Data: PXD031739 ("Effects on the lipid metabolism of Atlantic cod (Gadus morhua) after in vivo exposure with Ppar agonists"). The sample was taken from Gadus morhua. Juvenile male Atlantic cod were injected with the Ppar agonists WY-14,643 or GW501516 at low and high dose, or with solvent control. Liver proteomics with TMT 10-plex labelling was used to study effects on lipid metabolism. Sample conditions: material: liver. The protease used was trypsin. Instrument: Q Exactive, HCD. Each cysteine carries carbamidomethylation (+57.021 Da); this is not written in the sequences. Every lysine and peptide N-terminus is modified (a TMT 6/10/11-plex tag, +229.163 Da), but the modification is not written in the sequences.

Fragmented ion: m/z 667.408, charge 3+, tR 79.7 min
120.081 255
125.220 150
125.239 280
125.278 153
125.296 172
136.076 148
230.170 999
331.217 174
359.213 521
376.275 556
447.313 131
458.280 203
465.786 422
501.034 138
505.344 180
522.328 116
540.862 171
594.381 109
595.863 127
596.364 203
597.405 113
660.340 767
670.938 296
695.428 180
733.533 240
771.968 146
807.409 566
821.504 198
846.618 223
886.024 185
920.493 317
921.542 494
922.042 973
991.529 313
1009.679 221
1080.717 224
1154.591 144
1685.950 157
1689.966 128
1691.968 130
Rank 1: EVSDFLAYLKK, 0.99
Mods: only the fixed ones; Molecular formula: C86[13C]12H157N16[15N]3O24; Bonds covered: 9 of 10; Observed mass: 1999.202 Da; Residues the ladder does not order: S3-D4
What each peak is:
376.275: y1
733.533: y2
846.618: y3
1009.679: y4
505.344: y4++
1080.717: y5
540.862: y5++
597.405: y6++
670.938: y7++
771.968: y9++
821.504: y10++
359.213: b1
458.280: b2
660.340: b4
807.409: b5
920.493: b6
991.529: b7
1154.591: b8
331.217: a1
120.081: imm F
136.076: imm Y
230.170: whole tag